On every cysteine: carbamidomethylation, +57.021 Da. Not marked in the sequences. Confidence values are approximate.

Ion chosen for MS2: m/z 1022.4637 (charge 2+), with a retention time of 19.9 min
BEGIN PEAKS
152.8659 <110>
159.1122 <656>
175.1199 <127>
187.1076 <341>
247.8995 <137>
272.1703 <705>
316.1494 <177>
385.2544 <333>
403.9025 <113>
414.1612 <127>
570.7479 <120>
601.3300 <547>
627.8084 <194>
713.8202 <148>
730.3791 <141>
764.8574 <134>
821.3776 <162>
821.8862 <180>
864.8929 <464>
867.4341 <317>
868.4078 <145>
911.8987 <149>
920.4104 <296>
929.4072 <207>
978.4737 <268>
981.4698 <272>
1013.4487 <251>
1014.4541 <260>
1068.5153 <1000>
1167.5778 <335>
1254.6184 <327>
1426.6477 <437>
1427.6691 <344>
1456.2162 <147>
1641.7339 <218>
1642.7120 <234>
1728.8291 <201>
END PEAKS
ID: SVESGGTGDSVSNHESELPR (prob. 99%)
Neutral mass: 2042.913 Da
Interpreted peaks:
- 1068.5153: y9+
- 272.1703: y2+
- 159.1122: a2+
- 601.3300: y5+
- 864.8929: y17++
- 1426.6477: y13+
- 187.1076: b2+
- 1167.5778: y10+
- 385.2544: y3+
- 1254.6184: y11+
- 867.4341: y7+
- 920.4104: y18-H2O++
- 981.4698: y8+
- 1013.4487: precursor-H2O++
- 1641.7339: y16+
- 929.4072: y18++
- 627.8084: y11++
- 821.8862: y16++ isotope
- 316.1494: b3+
- 821.3776: y16++
- 713.8202: y13++
- 730.3791: y6+
- 175.1199: y1+

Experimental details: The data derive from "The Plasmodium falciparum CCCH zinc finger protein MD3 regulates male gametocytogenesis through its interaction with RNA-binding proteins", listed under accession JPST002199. Sample conditions: organism: Plasmodium falciparum. Protein digestion was performed with trypsin. Ion dissociation was performed by HCD.